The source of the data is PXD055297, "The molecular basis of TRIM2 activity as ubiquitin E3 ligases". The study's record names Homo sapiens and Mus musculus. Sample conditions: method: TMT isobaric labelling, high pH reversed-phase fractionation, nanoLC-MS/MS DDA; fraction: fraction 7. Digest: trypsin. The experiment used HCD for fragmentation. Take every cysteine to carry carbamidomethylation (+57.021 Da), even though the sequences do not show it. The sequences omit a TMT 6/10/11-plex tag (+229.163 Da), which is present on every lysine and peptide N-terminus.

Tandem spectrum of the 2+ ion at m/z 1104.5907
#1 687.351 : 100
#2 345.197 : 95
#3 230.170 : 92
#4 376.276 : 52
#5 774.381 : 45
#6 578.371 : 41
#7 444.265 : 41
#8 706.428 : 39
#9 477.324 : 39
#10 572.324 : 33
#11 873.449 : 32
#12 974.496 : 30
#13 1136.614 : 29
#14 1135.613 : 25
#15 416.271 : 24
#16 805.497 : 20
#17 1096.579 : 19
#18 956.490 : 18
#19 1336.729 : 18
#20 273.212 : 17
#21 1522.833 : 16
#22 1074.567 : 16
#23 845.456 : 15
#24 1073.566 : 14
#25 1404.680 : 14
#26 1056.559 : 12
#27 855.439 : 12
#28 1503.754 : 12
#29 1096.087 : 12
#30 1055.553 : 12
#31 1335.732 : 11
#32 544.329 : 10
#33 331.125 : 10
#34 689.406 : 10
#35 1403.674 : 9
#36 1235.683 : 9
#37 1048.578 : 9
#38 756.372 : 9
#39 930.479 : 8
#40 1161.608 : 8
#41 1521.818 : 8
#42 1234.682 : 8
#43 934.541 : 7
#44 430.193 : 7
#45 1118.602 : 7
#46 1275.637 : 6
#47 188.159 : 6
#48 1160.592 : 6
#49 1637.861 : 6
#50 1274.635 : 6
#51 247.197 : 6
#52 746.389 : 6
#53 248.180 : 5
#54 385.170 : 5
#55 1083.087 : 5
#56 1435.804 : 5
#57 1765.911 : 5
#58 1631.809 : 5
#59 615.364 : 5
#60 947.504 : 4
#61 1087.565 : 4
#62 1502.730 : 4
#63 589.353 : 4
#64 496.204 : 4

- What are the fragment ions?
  {"687.35": "b4", "345.20": "b1", "230.17": "cleaved tag", "376.28": "y1", "774.38": "b5", "578.37": "y3", "444.27": "b2", "706.43": "y4", "477.32": "y2", "572.32": "b3", "873.45": "b6", "974.50": "b7", "1136.61": "y8 13C", "1135.61": "y8", "416.27": "a2", "805.50": "y5", "956.49": "b7-H2O", "1336.73": "y10 13C", "1074.57": "b8 13C", "845.46": "a6", "1073.57": "b8", "1404.68": "b11 13C", "1056.56": "b8-H2O 13C", "855.44": "b6-H2O", "1096.09": "prec-NH3^2+", "1055.55": "b8-H2O", "1335.73": "y10", "544.33": "a3", "331.13": "QDS internal", "689.41": "y4-NH3", "1403.67": "b11", "1235.68": "y9 13C", "1048.58": "y7", "756.37": "b5-H2O", "1521.82": "y12", "1234.68": "y9", "934.54": "y6", "430.19": "VQDS internal", "1275.64": "b10 13C", "1160.59": "b9", "1274.64": "b10", "746.39": "a5"}

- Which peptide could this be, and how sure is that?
  DVQDSVTVSNEVQTTK
Confidence in the match: secure, 99%